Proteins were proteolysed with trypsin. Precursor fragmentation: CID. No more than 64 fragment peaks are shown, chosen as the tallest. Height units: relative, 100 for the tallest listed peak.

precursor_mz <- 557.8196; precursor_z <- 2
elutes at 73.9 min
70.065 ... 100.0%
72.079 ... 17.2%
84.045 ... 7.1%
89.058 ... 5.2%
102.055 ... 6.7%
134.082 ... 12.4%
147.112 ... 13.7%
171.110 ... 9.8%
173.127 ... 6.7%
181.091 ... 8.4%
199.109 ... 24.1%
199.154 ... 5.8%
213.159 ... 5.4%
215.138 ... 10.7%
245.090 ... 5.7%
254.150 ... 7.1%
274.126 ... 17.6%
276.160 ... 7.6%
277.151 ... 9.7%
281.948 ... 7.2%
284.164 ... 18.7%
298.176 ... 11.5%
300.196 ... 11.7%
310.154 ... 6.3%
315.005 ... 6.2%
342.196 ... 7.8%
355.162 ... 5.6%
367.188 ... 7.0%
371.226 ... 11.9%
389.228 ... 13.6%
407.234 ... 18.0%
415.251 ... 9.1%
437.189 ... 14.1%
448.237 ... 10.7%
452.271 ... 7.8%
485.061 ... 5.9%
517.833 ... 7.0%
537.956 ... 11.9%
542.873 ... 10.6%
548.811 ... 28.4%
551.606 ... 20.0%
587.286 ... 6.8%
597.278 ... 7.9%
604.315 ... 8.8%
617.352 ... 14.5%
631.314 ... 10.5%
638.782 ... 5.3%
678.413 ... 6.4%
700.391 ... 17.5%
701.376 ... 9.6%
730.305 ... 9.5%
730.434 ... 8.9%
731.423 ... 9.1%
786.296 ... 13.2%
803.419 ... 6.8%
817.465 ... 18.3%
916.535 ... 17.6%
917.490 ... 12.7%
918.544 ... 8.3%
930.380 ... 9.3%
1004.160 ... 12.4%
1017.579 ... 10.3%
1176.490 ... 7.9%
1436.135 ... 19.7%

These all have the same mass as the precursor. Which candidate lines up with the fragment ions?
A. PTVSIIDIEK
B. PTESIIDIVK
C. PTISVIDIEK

Best fit: A
Matched ions (b and y): 9 for A, 4 for B and 6 for C.

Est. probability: 0.99
Peak identities: 147.11 [y1]; 276.16 [y2]; 617.35 [y5]; 730.43 [y6]; 817.47 [y7]; 916.54 [y8]; 1017.58 [y9]; 199.11 [b2]; 298.18 [b3]; 371.23 [y3-H2O]; 171.11 [a2]; 548.81 [prec-H2O++]; 70.07 [P immonium]; 72.08 [V immonium]; 84.05 [E-H2O immonium]; 102.06 [E immonium]